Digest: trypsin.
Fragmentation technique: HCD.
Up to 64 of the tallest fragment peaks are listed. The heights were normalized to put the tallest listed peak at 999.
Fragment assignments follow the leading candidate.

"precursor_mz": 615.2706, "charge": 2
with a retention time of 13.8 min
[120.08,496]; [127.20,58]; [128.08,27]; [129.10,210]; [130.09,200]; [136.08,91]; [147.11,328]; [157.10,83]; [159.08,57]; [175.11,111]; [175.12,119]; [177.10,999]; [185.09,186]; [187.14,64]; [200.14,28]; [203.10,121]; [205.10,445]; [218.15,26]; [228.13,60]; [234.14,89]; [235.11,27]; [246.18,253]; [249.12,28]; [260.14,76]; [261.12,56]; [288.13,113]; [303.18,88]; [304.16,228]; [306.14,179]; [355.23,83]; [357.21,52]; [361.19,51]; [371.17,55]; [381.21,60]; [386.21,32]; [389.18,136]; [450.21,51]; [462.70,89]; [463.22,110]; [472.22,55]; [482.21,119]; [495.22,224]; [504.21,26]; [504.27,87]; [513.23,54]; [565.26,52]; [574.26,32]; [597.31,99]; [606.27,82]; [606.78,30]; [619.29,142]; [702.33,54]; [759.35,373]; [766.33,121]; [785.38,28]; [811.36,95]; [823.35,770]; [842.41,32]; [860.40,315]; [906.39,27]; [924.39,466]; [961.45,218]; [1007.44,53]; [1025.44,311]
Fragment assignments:
| m/z | ion |
|---|---|
| 147.11 | y1 |
| 246.18 | y2 |
| 504.27 | y4 |
| 619.29 | y5 |
| 766.33 | y6 |
| 823.35 | y7 |
| 924.39 | y8 |
| 462.70 | y8^2+ |
| 1025.44 | y9 |
| 513.23 | y9^2+ |
| 205.10 | b2 |
| 306.14 | b3 |
| 129.10 | y1-18 |
| 130.09 | y1-17 |
| 357.21 | y3-18 |
| 702.33 | y6-64 |
| 759.35 | y7-64 |
| 860.40 | y8-64 |
| 906.39 | y8-18 |
| 961.45 | y9-64 |
| 1007.44 | y9-18 |
| 288.13 | b3-18 |
| 389.18 | b4-18 |
| 177.10 | a2 |
| 159.08 | int TG |
| 175.11 | int TT-28 |
| 185.09 | int TT-18 |
| 203.10 | int TT |
| 249.12 | int FT |
| 120.08 | Imm-F |
First choice: GFTTGM[+15.9949]DEEVK
Certainty: 99%
Modified residues: oxidation on M6 | Intensity explained: 74% | Backbone bonds with an ion: 8 of 10 | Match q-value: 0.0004 | Observed mass: 1228.527 Da | Residues the ladder does not order: G1-F2